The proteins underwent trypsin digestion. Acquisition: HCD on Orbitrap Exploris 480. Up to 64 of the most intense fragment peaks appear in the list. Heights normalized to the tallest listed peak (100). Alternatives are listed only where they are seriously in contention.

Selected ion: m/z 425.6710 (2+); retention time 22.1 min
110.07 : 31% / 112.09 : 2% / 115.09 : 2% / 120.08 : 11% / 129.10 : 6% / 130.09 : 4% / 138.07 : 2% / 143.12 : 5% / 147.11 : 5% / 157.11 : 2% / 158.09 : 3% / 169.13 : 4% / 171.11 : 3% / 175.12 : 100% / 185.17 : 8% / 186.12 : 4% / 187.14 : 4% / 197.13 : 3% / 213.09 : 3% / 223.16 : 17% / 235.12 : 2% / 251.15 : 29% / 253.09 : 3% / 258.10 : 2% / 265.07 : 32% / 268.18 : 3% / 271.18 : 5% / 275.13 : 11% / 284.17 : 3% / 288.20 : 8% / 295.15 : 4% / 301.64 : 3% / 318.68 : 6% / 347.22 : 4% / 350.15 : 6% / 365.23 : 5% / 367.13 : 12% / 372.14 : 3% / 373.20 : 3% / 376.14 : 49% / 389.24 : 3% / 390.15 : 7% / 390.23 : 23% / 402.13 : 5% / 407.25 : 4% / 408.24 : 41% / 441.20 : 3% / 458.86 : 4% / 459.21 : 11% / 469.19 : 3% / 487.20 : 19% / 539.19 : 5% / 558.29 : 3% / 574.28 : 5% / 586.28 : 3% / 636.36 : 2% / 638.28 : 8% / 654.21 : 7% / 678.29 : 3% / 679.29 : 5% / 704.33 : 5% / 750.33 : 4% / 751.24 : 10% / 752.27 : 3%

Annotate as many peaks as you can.
immonium H 110.07; a2+ 169.13; b2+ 197.13; y2+ 265.07; int PDH 350.15; y6-H2O++ 367.13; y6++ 376.14; int DHH 390.15; y3+ 402.13; int PDHH 487.20; y4+ 539.19; b5+ 586.28; y5+ 654.21

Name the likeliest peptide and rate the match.
VPDHHPC(mmts)
Estimated confidence: 98%

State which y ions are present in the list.
y2, y3, y4, y5 and y6.